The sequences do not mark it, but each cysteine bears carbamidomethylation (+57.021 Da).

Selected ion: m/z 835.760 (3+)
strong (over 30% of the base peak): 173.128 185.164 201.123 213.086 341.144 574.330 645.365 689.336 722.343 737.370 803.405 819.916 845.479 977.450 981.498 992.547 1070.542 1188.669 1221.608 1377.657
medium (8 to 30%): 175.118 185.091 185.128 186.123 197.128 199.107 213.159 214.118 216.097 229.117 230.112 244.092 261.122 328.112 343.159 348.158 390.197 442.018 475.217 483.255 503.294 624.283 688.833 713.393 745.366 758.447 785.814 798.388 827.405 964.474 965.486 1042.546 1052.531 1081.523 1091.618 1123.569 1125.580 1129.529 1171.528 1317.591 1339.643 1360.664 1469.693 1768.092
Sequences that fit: {"VFKEDATADPDQPVFSLAAQVTR": "probable, 90%"}
Formula: C111H173N29O37
Calculated monoisotopic mass: 2504.2547 Da
Intensity explained: 31%
Backbone bonds with an ion: 10 of 22
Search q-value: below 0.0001
Protein match: Probable cytosolic iron-sulfur protein assembly protein CIAO1 (CIAO1, A0A671XZ00)
Measured neutral mass: 2504.258 Da
Peaks accounted for: 175.12 is y1, 503.29 is y4, 574.33 is y5, 645.37 is y6, 758.45 is y7, 845.48 is y8, 992.55 is y9, 1091.62 is y10, 1188.67 is y11, 977.45 is b9, 1317.59 is b12, 1171.53 is b11-H2O, 328.11 is int. DPD, 341.14 is int. PDQ
Probably co-isolated: GSDCGIVNVNIPTSGAEIGGAFGGEK, 3+, precursor 836.06. Ions: 390.20 is y4, 722.34 is y8, 964.47 is y10, 1129.53 is b11, 1377.66 is y15

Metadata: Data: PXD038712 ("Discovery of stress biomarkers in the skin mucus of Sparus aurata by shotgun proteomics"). The sample was taken from Sparus aurata. Recorded for this sample: material: skin mucus; treatment: repeated net-handling. For digestion, trypsin was used. The mass spectrometer used for acquisition was Q Exactive.